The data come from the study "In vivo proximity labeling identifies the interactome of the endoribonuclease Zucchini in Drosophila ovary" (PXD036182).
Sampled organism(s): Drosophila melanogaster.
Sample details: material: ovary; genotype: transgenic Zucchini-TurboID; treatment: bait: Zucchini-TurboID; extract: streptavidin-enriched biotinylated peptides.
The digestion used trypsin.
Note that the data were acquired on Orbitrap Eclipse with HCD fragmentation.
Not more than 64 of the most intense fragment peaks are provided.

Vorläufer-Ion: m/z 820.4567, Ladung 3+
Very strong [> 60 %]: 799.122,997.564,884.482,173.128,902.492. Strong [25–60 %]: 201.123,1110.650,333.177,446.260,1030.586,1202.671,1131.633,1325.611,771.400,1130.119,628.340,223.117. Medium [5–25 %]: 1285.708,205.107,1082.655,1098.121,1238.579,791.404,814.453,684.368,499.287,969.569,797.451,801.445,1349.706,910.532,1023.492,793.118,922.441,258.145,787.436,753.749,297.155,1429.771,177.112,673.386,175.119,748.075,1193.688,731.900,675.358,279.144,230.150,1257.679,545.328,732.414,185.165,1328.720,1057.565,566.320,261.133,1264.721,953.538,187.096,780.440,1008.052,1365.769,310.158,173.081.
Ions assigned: 333.177: y3; 446.260: y4; 545.328: y5; 673.386: y6; 801.445: y7; 902.492: y8; 1030.586: y9; 1131.633: y10; 566.320: y10^2+; 1202.671: y11; 1349.706: y12; 675.358: y12^2+; 731.900: y13^2+; 1130.119: y20^2+; 753.749: y20^3+; 787.436: y21^3+; 201.123: b2; 771.400: b7; 884.482: b8; 997.564: b9; 499.287: b9^2+; 1110.650: b10; 1257.679: b11; 1328.720: b12; 1429.771: b13; 258.145: y2-H2O; 1285.708: y12-CH4SO; 1098.121: y20-CH4SO^2+; 1193.688: b11-CH4SO; 1264.721: b12-CH4SO; 1365.769: b13-CH4SO; 173.128: a2; 969.569: a9; 1082.655: a10; 799.122: precursor-CH4SO^3+; 814.453: precursor-H2O^3+; 230.150: internal-TK; 684.368: internal-PSRTEI
Ranking:
- VTPSRTEIIIM[+15.9949]ATKTQQVLGEK 0.99
Formula: C106H187N29O35S
Monoisotopic mass: 2458.3465 Da
Mass error: +0.7 ppm
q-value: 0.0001